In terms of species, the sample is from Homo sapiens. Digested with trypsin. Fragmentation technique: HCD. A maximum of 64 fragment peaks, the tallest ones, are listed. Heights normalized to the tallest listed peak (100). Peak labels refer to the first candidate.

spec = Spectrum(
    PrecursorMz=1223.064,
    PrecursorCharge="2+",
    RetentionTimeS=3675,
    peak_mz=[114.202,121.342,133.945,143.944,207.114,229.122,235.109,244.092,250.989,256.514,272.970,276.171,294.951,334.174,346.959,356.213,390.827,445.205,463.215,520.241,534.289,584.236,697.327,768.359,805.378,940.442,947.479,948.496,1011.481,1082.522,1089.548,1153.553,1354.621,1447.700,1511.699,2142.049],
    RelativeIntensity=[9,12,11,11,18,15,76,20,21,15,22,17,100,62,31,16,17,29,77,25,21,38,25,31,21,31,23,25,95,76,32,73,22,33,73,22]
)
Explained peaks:
y4 584.236
y5 697.327
y6 768.359
y8 940.442
y9 1011.481
y10 1082.522
y11 1153.553
y15 1511.699
b2 235.109
b3 334.174
b4 463.215
b7 805.378
y4-CH4SO 520.241
y9-CH4SO 947.479
y15-CH4SO 1447.700
b4-H2O 445.205
a2 207.114
internal NE 244.092
ID: SFVEVNEEGTEAAAATAAIMMM[+15.9949]R
Estimated confidence: 40%
Close rivals: SFVEVNEEGTEAAAATAAIMM[+15.9949]MR, probability 40%; SFVEVNEEGTEAAAATAAIM[+15.9949]MMR, probability 20%
From protein: Serpin B6 (SERPINB6, P35237)
Organism: Homo sapiens